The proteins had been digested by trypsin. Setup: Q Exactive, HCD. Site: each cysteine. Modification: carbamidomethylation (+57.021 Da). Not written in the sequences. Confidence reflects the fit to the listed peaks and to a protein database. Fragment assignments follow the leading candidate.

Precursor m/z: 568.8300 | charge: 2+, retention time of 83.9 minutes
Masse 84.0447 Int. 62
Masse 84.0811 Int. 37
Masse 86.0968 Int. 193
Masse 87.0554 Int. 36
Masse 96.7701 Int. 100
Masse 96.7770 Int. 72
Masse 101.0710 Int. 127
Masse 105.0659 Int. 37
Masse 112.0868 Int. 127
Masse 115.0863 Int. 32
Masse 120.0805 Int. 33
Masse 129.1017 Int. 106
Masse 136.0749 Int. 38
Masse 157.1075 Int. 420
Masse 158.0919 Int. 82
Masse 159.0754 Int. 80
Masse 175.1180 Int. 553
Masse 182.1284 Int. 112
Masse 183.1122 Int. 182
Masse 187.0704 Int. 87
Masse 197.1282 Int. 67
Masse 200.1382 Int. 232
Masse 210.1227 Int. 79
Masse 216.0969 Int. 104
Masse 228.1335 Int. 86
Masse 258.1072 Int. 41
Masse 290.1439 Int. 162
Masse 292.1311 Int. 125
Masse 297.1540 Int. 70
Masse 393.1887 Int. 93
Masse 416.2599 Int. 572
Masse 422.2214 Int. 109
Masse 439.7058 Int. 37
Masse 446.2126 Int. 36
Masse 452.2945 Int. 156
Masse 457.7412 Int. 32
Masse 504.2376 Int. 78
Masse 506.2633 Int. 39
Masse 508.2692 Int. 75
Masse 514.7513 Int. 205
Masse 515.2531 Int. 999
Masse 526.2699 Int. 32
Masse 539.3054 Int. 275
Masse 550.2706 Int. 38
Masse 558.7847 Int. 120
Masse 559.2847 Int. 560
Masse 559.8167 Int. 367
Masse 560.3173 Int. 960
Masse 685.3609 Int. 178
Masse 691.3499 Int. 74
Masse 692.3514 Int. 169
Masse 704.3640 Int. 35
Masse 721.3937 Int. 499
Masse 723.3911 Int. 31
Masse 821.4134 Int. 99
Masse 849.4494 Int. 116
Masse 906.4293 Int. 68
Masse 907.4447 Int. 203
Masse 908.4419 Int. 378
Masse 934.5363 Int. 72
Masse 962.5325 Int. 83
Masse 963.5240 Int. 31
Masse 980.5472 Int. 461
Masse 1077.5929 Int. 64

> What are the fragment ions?
y1 +R = 175.1180, y3 +QL = 416.2599, y6 +PGD = 685.3609, y9 +PVV = 980.5472, b4 = 452.2945, b7 +PGD = 721.3937, b8 +Q = 849.4494, b9 +L = 962.5325, y1-H2O = 157.1075, y1-NH3 = 158.0919, y9-NH3 = 963.5240, b7-NH3 = 704.3640, a9 = 934.5363, precursor-H2O²⁺ = 559.8167, precursor-NH3²⁺ = 560.3173, imm. Q-NH3 = 84.0447, imm. L/I = 86.0968, imm. Q = 101.0710, imm. R-NH3 = 112.0868

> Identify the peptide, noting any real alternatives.
RPVVPGDQLR
Probability: 0.99